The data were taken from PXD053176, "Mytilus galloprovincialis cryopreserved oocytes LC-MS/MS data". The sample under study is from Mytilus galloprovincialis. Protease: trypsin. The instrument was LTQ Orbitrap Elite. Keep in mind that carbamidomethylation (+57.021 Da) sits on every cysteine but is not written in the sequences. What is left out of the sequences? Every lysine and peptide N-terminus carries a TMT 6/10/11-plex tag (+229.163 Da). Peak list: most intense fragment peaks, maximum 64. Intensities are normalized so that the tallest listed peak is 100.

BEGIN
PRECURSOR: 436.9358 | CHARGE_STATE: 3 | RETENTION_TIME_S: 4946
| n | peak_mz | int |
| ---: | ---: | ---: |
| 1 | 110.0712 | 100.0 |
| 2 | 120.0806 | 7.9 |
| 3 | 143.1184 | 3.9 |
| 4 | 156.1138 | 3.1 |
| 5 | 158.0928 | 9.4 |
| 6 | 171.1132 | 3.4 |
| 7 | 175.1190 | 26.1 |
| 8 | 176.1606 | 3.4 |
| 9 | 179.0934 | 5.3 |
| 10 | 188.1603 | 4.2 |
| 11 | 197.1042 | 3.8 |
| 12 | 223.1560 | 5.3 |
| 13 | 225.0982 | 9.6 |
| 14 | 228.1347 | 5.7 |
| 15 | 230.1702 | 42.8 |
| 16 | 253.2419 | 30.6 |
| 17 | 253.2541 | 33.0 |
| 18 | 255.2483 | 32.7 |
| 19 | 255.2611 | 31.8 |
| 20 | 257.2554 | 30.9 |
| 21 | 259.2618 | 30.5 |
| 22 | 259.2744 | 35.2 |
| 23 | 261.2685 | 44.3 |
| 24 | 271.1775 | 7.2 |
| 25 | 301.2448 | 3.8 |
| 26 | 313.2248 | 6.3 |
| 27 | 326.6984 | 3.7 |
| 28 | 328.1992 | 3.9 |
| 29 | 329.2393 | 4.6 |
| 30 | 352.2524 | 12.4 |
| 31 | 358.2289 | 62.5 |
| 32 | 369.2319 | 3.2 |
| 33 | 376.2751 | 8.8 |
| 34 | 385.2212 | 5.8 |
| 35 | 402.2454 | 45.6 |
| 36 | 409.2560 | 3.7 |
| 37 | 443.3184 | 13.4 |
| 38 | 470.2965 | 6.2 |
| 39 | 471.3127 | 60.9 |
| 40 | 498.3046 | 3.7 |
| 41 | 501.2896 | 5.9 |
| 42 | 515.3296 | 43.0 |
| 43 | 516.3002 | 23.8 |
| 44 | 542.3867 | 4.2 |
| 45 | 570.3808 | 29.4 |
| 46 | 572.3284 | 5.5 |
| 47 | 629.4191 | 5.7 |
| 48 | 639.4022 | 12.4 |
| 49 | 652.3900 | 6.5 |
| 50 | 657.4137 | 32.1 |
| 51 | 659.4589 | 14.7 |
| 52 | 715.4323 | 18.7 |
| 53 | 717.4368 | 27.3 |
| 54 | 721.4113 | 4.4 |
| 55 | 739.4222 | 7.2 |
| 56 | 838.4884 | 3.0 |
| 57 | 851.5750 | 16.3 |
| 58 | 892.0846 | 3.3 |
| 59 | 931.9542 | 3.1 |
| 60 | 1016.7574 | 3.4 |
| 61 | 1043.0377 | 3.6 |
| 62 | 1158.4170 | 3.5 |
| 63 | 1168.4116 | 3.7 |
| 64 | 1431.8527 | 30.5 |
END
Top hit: QLVSHLGGIR
Estimated probability: 0.90
Mods: only the fixed ones; Chemical formula: C55[13C]4H102N17[15N]O15; Calculated monoisotopic mass: 1307.7877 Da; Explained intensity: 52%; Bond coverage: 7 of 9; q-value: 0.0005; From protein: Serine beta-lactamase-like protein LACTB, mitochondrial (MGAL_10B011640, A0A8B6HF01); Residues: 207-216; Neutral mass: 1307.786 Da; Residues the ladder does not order: G7-I9
What each peak is: y1+ = 175.1190 | y4+ = 402.2454 | y5+ = 515.3296 | y6+ = 652.3900 | y6++ = 326.6984 | y7+ = 739.4222 | y8+ = 838.4884 | b1+ = 358.2289 | b2+ = 471.3127 | b3+ = 570.3808 | b4+ = 657.4137 | y1-NH3+ = 158.0928 | y2-NH3+ = 271.1775 | y3-NH3+ = 328.1992 | y4-NH3+ = 385.2212 | y5-NH3+ = 498.3046 | y7-H2O+ = 721.4113 | b4-H2O+ = 639.4022 | a2+ = 443.3184 | a3+ = 542.3867 | a4+ = 629.4191 | internal LG-CO = 143.1184 | internal LG = 171.1132 | internal SH-CO = 197.1042 | internal SH = 225.0982 | internal LGG = 228.1347 | H immonium = 110.0712 | tag ion = 230.1702